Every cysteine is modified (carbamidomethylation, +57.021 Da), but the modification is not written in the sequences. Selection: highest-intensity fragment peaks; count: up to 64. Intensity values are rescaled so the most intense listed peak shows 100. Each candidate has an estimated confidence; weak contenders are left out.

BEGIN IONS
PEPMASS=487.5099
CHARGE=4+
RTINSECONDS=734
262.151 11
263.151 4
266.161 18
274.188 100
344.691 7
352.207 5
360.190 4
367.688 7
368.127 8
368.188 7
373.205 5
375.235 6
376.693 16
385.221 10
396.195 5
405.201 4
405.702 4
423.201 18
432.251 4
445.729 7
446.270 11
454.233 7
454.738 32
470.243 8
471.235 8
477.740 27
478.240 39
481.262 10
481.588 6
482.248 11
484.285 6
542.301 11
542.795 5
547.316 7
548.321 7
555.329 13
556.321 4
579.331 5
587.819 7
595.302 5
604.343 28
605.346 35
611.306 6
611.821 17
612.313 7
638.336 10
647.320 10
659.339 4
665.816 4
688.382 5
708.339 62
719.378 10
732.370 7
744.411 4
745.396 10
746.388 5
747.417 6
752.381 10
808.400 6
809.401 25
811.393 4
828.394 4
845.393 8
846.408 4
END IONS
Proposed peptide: KANAVAVEESKTPPYSQK
Chance of being right: 0.90
Mods: none
Chemical formula: C85H139N23O29
Calculated monoisotopic mass: 1946.0109 Da
Error: -0.2 ppm
Taxon: Myxococcus xanthus
Residues the ladder does not order: K1-A4, E8-T12, P13-K18
Peak identities: 360.190 [y6++], 368.188 [b4-NH3+], 385.221 [b4+], 484.285 [b5+], 555.329 [b6+], 647.320 [y11++], 719.378 [y6+], 732.370 [y13++]
Looks chimeric with: YGM[Oxidation]GTAISR [z=2] - 262.151 [y2+], 368.127 [b3+], 375.235 [y3+], 446.270 [y4+], 547.316 [y5+], 604.343 [y6+], 808.400 [y8+]

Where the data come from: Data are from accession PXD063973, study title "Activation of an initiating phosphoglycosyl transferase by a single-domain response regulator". Organism of origin: Myxococcus xanthus DK 1622. Recorded for this sample: strain: DK1622 background; material: cells. The peptides result from digestion with trypsin. Fragmentation was carried out by HCD, with Orbitrap Exploris 480 as the instrument.